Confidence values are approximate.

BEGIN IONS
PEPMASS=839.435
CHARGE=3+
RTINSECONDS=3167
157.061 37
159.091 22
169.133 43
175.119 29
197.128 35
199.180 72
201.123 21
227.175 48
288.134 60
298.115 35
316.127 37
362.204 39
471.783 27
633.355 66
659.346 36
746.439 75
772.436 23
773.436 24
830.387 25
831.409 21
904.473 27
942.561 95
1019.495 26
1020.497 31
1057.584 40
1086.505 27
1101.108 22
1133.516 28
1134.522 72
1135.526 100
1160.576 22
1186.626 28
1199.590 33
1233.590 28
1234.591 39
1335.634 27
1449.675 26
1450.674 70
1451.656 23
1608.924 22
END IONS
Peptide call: EWVNQNHPVLLEDPVLSAISQK (0.90)
Modifications: none | Intensity explained: 54% | Backbone bonds with an ion: 8 of 21 | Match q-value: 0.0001 | Measured neutral mass: 2515.283 Da | Stretches of unproven order: E1-W2, V3-H7, P8-L11, P14-V15, S17-I19, S20-K22
Ion assignments: Imm-W = 159.091, int. PV-CO = 169.133, int. PV = 197.128, int. LL-CO = 199.180, int. LS = 201.123, int. LL = 227.175, a2 = 288.134, b2-H2O = 298.115, b2 = 316.127, y3 = 362.204, y9^2+ = 471.783, y6 = 633.355, y7 = 746.439, y9 = 942.561, y10 = 1057.584, b9-H2O = 1086.505, y20^2+ = 1101.108, y11 = 1186.626, b10-H2O = 1199.590, y15 = 1608.924

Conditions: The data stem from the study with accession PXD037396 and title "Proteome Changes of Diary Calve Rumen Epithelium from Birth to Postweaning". The specimen is from Bos taurus. The sample: strain: Holstein; material: rumen epithelium. The proteins underwent trypsin digestion. Acquisition details: instrument Q Exactive HF, fragmentation HCD.